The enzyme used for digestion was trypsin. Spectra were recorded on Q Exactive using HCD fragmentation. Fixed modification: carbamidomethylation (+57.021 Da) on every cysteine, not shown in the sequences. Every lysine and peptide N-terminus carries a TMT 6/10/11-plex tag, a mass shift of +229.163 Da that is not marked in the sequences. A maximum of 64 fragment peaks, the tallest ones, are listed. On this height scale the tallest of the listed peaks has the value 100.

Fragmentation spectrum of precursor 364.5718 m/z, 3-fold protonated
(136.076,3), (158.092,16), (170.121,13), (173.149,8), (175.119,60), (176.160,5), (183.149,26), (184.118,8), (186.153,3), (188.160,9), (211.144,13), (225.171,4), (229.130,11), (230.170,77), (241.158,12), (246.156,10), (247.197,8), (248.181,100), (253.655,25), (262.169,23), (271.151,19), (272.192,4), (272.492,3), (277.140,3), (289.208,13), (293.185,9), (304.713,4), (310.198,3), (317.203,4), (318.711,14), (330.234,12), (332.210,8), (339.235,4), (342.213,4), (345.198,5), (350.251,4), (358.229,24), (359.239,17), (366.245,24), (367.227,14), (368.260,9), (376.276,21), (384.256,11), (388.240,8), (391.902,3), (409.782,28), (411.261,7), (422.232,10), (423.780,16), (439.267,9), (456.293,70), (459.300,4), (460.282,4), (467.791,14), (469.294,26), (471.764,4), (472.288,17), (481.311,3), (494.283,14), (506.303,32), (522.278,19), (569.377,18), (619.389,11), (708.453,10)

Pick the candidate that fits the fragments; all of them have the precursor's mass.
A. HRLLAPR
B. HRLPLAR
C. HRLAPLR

Candidate B: HRLPLAR. Match counts for b and y ions: 8 for A, 11 for B and 8 for C.

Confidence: very high, 99%
Explained peaks:
158.09: y(1)-NH3+
175.12: y(1)+
183.15: int(LP-CO)
184.12: b(1)++
211.14: int(LP)
229.13: y(2)-NH3+
230.17: whole tag
246.16: y(2)+
253.66: b(2)-NH3++
262.17: b(2)++
310.20: b(3)-NH3++
318.71: b(3)++
339.24: a(1)+
342.21: y(3)-NH3+
358.23: b(4)-H2O++
359.24: y(3)+
367.23: b(1)+
423.78: b(5)++
439.27: y(4)-NH3+
456.29: y(4)+
459.30: b(6)++
506.30: b(2)-NH3+
569.38: y(5)+
619.39: b(3)-NH3+
708.45: y(6)-NH3+